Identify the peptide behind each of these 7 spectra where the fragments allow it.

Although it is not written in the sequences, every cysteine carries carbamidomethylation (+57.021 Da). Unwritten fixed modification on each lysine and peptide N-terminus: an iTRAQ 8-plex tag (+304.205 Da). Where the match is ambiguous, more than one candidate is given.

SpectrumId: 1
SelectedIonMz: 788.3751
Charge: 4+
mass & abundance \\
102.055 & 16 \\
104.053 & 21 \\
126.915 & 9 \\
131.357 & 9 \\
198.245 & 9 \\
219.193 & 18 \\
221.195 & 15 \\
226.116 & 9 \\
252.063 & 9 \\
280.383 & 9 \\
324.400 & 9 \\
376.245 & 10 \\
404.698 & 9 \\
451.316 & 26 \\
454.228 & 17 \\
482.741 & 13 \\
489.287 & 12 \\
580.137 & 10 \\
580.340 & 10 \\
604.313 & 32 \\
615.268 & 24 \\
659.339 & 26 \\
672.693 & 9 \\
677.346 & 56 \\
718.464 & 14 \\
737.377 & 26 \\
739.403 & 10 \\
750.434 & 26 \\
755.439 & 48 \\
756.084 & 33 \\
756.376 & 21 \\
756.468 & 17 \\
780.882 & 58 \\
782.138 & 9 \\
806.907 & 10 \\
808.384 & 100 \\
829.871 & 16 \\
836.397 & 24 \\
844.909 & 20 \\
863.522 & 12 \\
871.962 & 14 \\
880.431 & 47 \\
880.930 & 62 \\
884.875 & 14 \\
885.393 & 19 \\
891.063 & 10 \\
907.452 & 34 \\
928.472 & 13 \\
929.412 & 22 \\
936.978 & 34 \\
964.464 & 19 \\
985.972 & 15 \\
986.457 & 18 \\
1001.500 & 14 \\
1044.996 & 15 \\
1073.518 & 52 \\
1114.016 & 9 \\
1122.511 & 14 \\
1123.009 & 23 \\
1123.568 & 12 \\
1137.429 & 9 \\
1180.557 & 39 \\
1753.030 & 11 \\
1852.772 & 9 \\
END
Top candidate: GGGGGSMVGSEIAQSVS(ph)TADVDTVDASRR
How sure: 0.55
Could also be: GGGGGSMVGSEIAQSVST(ph)ADVDTVDASRR (confidence 0.20); GGGGGSMVGSEIAQS(ph)VSTADVDTVDASRR (confidence 0.10); GGGGGSMVGSEIAQSVSTADVDT(ph)VDASRR (confidence 0.05)
The fragments leave the site open.
Protein: PDZ domain-containing protein (PHATRDRAFT_47562, B7G436)
Peak identities (first sequence):
m/z 489.287: y4
m/z 604.313: y5
m/z 829.871: y15²⁺
m/z 929.412: y17²⁺
m/z 985.972: y18²⁺
m/z 1122.511: y21²⁺
m/z 677.346: b6
m/z 808.384: b7
m/z 907.452: b8
m/z 964.464: b9
m/z 1180.557: b11
m/z 1001.500: y9-NH3
m/z 737.377: y14-H3PO4²⁺
m/z 780.882: y15-H3PO4²⁺
m/z 844.909: y16-H3PO4²⁺
m/z 884.875: y16-H2O²⁺
m/z 885.393: y16-NH3²⁺
m/z 880.431: y17-H3PO4²⁺
m/z 936.978: y18-H3PO4²⁺
m/z 1044.996: y20-H3PO4²⁺
m/z 1073.518: y21-H3PO4²⁺
m/z 1114.016: y21-NH3²⁺
m/z 659.339: b6-H2O
m/z 102.055: immonium E
m/z 104.053: immonium M
m/z 880.930: y17-H3PO4²⁺ 13C
m/z 1123.009: y21²⁺ 13C

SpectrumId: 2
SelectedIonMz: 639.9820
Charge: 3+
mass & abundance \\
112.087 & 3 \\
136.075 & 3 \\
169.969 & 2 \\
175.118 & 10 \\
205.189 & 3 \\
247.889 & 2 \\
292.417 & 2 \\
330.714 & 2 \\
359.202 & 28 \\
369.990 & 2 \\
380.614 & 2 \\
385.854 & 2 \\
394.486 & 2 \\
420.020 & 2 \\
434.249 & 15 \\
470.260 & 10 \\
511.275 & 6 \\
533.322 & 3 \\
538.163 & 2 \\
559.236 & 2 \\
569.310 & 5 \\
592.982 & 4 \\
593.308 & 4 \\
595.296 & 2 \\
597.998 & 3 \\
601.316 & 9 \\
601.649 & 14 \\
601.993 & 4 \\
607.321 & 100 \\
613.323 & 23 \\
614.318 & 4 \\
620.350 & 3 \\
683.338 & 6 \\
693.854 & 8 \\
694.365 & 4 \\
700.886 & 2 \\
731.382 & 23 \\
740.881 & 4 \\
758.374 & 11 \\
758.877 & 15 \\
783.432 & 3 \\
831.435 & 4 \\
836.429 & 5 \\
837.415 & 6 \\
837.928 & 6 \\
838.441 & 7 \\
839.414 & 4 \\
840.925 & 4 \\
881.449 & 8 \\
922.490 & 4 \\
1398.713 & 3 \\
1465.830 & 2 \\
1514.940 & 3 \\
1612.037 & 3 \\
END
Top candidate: EVSYRPTPTGS(ph)PSR
How sure: 0.95
Bond coverage: 7 of 13
Protein: Exocyst complex subunit EXOC6/Sec15 C-terminal domain-containing protein (PHATRDRAFT_42858, B7FPT6)
Peak identities:
m/z 175.118: y1
m/z 359.202: y3
m/z 434.249: b1
m/z 533.322: b2
m/z 620.350: b3
m/z 470.260: b5²⁺
m/z 569.310: b7²⁺
m/z 683.338: y7-H3PO4
m/z 881.449: y9-H3PO4
m/z 693.854: y13-H3PO4²⁺
m/z 922.490: b5-NH3
m/z 731.382: b11-H3PO4²⁺
m/z 607.321: precursor-H3PO4³⁺
m/z 112.087: immonium R-NH3
m/z 136.075: immonium Y

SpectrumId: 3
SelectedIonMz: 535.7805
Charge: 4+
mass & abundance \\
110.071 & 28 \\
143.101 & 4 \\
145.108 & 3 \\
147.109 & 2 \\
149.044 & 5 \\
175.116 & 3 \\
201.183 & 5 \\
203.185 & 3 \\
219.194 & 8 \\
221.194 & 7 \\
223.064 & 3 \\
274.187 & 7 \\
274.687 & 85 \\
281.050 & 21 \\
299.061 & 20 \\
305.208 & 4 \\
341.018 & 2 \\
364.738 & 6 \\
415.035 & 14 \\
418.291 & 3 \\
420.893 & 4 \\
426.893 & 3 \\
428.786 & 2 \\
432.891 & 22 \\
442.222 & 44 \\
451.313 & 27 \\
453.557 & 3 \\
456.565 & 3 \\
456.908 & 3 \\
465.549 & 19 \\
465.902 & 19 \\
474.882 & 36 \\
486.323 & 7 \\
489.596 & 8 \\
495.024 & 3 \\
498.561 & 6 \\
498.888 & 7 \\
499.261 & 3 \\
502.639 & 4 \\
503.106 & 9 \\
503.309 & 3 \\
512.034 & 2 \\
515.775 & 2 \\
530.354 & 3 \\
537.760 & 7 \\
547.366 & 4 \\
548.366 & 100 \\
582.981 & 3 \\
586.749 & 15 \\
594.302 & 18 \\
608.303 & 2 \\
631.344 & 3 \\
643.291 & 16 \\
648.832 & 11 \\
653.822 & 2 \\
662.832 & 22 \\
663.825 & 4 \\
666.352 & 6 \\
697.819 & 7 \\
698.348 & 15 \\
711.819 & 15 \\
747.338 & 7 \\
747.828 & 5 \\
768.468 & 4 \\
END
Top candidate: S(ph)M(ox)SSLHELHAVPK
How sure: 0.35
Could also be: SM(ox)S(ph)SLHELHAVPK (confidence 0.35); SM(ox)SS(ph)LHELHAVPK (confidence 0.30)
The fragments leave the site open.
Protein: AAA+ ATPase domain-containing protein (PTTT1_LOCUS48965, A0A8J9SIC6)
Peak identities (first sequence):
m/z 451.313: y1
m/z 548.366: y2
m/z 274.687: y2²⁺
m/z 586.749: b7²⁺
m/z 643.291: b8²⁺
m/z 711.819: b9²⁺
m/z 474.882: b9³⁺
m/z 747.338: b10²⁺
m/z 498.561: b10³⁺
m/z 530.354: y2-H2O
m/z 608.303: b3-H3PO4
m/z 537.760: b7-H3PO4²⁺
m/z 594.302: b8-H3PO4²⁺
m/z 662.832: b9-H3PO4²⁺
m/z 698.348: b10-H3PO4²⁺
m/z 110.071: immonium H

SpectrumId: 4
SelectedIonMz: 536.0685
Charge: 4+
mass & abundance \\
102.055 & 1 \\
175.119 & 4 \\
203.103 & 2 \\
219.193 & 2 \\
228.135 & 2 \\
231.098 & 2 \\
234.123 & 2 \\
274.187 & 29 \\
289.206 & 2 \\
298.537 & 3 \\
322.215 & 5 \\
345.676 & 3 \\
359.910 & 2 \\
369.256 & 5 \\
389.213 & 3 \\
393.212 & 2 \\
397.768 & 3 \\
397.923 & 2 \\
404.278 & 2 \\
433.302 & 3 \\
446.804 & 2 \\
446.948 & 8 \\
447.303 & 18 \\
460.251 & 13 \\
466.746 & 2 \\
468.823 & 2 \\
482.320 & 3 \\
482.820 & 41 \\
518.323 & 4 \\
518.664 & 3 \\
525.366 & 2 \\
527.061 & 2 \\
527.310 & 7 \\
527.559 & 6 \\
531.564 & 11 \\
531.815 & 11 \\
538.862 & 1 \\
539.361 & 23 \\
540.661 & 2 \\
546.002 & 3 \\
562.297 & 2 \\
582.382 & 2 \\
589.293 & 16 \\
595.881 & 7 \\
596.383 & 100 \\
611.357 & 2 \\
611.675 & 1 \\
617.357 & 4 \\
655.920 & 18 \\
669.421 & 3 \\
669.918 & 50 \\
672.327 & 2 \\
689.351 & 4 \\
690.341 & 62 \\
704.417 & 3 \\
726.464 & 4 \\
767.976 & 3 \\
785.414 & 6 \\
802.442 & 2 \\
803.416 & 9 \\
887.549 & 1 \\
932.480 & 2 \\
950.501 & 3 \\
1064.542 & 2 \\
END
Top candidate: KGVAINFLTEADVR
How sure: 0.99
Bond coverage: 13 of 13
Protein: RNA helicase (PTTT1_LOCUS44432, A0A8J9X627)
Peak identities:
m/z 175.119: y1
m/z 274.187: y2
m/z 389.213: y3
m/z 460.251: y4
m/z 589.293: y5
m/z 690.341: y6
m/z 345.676: y6²⁺
m/z 803.416: y7
m/z 950.501: y8
m/z 1064.542: y9
m/z 369.256: b1²⁺
m/z 397.768: b2²⁺
m/z 447.303: b3²⁺
m/z 482.820: b4²⁺
m/z 539.361: b5²⁺
m/z 596.383: b6²⁺
m/z 669.918: b7²⁺
m/z 726.464: b8²⁺
m/z 672.327: y6-H2O
m/z 785.414: y7-H2O
m/z 393.212: y7-H2O²⁺
m/z 932.480: y8-H2O
m/z 466.746: y8-H2O²⁺
m/z 767.976: b9-H2O²⁺
m/z 531.564: precursor-H2O⁴⁺
m/z 531.815: precursor-NH3⁴⁺
m/z 203.103: internal-TE-CO
m/z 228.135: internal-IN
m/z 231.098: internal-TE
m/z 102.055: immonium E

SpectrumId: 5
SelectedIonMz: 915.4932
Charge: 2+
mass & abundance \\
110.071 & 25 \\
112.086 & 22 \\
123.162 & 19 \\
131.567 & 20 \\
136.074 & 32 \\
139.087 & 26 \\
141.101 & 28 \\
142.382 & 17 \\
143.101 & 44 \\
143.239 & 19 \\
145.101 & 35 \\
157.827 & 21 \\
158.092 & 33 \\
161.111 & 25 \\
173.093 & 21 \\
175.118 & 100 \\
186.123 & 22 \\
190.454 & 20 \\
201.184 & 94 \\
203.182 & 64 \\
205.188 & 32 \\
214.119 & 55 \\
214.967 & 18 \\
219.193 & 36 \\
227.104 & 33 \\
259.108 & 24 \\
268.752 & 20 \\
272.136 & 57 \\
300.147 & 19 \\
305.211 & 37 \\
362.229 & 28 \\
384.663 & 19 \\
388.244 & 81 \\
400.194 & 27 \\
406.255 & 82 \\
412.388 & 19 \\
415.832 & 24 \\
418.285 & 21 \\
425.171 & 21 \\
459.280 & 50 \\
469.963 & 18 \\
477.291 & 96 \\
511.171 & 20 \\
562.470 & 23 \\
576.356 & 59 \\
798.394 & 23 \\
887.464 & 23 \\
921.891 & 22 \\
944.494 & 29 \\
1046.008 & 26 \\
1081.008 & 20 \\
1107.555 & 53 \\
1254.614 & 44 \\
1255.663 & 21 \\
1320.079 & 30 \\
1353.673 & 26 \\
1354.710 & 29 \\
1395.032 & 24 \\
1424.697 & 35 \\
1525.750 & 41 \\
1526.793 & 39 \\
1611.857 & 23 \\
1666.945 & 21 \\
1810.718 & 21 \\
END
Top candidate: TAVFYGGVNVTQNR
How sure: 0.99
Bond coverage: 7 of 13
Protein: RNA helicase (helicase_5, B7GEM2)
Peak identities:
m/z 175.118: y1
m/z 887.464: y8
m/z 944.494: y9
m/z 1107.555: y10
m/z 1254.614: y11
m/z 1353.673: y12
m/z 1424.697: y13
m/z 406.255: b1
m/z 477.291: b2
m/z 576.356: b3
m/z 158.092: y1-NH3
m/z 272.136: y2-NH3
m/z 400.194: y3-NH3
m/z 459.280: b2-H2O
m/z 214.119: internal-GGV
m/z 112.086: immonium R-NH3
m/z 136.074: immonium Y
m/z 305.211: cleaved tag

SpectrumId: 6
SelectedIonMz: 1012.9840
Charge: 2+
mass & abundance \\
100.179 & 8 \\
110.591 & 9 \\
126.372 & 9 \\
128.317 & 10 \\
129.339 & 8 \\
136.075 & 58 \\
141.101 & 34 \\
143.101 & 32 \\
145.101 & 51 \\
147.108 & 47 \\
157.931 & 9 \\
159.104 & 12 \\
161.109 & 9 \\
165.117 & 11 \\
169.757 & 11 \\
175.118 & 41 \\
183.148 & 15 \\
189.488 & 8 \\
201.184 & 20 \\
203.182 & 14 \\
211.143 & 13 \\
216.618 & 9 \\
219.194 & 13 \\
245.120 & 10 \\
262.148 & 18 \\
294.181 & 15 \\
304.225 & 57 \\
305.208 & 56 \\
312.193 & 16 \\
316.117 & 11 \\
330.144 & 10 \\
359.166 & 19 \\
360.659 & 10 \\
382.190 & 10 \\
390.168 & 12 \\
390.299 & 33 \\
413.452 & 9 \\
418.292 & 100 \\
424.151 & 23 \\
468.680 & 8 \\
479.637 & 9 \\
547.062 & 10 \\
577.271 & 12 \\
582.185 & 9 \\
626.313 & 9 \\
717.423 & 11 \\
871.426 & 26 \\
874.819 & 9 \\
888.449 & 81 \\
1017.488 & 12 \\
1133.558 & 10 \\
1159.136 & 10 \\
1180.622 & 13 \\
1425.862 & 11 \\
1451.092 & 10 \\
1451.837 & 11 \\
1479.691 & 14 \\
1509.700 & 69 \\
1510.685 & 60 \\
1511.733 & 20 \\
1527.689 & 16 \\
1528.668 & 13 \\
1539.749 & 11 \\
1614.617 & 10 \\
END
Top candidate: IPS(ph)YYEPLTSNNSR
How sure: 0.80
Peak identities:
m/z 175.118: y1
m/z 262.148: y2
m/z 577.271: y5
m/z 888.449: y8
m/z 1017.488: y9
m/z 418.292: b1
m/z 245.120: y2-NH3
m/z 359.166: y3-NH3
m/z 871.426: y8-NH3
m/z 1509.700: y13-H3PO4
m/z 390.299: a1
m/z 136.075: immonium Y
m/z 305.208: cleaved tag

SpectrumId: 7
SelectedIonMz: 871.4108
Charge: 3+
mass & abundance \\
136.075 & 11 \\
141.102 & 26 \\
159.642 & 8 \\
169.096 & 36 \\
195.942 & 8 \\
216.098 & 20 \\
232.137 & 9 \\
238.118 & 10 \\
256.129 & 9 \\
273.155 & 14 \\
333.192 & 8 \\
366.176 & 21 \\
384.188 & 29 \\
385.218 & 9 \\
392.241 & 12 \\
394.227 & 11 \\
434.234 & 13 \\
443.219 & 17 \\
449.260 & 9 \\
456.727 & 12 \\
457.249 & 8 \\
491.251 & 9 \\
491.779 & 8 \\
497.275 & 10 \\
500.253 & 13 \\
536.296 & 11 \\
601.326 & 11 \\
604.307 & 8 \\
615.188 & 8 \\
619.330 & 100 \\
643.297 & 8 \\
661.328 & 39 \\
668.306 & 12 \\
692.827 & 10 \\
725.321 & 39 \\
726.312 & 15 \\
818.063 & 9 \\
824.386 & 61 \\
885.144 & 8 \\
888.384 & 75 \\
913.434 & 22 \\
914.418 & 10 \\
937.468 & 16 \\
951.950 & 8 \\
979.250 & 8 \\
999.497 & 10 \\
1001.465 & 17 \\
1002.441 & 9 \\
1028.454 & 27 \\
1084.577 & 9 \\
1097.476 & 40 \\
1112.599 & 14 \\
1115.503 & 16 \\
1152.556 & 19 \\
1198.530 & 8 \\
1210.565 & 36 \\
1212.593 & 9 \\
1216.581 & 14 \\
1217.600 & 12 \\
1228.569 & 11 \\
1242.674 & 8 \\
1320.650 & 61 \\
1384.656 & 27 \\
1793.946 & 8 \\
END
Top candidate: SGST(ph)PVDSLPASQIYGSM(ox)TTGR
How sure: 0.98
Bond coverage: 15 of 21
Protein: SLC41A/MgtE integral membrane domain-containing protein (PTTT1_LOCUS43952, A0A8J9X762)
Peak identities:
m/z 232.137: y2
m/z 333.192: y3
m/z 434.234: y4
m/z 668.306: y6
m/z 725.321: y7
m/z 888.384: y8
m/z 1001.465: y9
m/z 1216.581: y11
m/z 1384.656: y13
m/z 692.827: y13²⁺
m/z 392.241: b1
m/z 449.260: b2
m/z 536.296: b3
m/z 913.434: b6
m/z 1028.454: b7
m/z 1115.503: b8
m/z 1228.569: b9
m/z 604.307: y6-CH4SO
m/z 661.328: y7-CH4SO
m/z 824.386: y8-CH4SO
m/z 937.468: y9-CH4SO
m/z 1152.556: y11-CH4SO
m/z 1198.530: y11-H2O
m/z 1320.650: y13-CH4SO
m/z 619.330: b4-H3PO4
m/z 1097.476: b8-H2O
m/z 1210.565: b9-H2O
m/z 141.102: internal-PA-CO
m/z 169.096: internal-PA
m/z 216.098: internal-SQ
m/z 238.118: internal-PAS-H2O
m/z 256.129: internal-PAS
m/z 384.188: internal-PASQ
m/z 136.075: immonium Y

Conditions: The sample under study is from Phaeodactylum tricornutum. Proteins were cut into peptides with trypsin. Measurements were performed with LTQ Orbitrap Velos as the instrument.